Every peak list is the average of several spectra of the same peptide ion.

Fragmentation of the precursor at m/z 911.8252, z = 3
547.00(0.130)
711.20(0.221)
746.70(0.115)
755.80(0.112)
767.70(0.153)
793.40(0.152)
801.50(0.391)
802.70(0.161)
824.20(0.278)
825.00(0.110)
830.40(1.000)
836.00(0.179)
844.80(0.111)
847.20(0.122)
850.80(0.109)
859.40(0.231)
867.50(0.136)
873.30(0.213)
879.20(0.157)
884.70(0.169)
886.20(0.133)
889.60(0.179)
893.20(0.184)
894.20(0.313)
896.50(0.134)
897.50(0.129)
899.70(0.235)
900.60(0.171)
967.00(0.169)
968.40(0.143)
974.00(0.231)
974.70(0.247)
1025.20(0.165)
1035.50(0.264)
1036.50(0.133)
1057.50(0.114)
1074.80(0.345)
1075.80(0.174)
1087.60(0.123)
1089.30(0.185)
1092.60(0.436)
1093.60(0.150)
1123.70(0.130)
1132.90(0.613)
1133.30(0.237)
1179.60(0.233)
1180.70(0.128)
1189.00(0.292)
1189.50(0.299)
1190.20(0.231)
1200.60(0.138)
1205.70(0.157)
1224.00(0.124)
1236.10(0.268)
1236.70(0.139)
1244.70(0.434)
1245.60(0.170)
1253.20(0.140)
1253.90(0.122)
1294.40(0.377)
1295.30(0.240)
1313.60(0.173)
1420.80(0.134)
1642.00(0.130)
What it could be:
  VEQIDTTHYLIGSAIGPHPFPTIVK (confidence 0.99)
PTMs: none
Explained intensity: 55%
Backbone bonds with an ion: 15 of 24
Organism: Schizosaccharomyces pombe
Peaks accounted for: y10(2+) 547.00 | y14(2+) or y20-18(3+) 711.20 | y15(2+) 767.70 | y22(3+) 793.40 | y7 801.50 | y16(2+) 824.20 | b23(3+) 830.40 | y23(3+) 836.00 | b17-18(2+) 889.60 | y17-18(2+) or a8 896.50 | b18(2+) 967.00 | y18(2+) 974.00 | y9 1035.50 | y9 iso1 1036.50 | y20(2+) 1074.80 | b9 1087.60 | b20(2+) 1089.30 | y10 1092.60 | y10 iso1 1093.60 | y21(2+) 1132.90 | y22(2+) 1189.50 | b10 1200.60 | y11 1205.70 | b23(2+) 1244.70 | y23(2+) 1253.20 | b24(2+) 1294.40 | b11 1313.60 | y14 1420.80 | b15 1642.00

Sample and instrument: The sample was sourced from Schizosaccharomyces pombe. Fragmentation: CID. Fragment masses are of low resolution, good to about 0.5 m/z.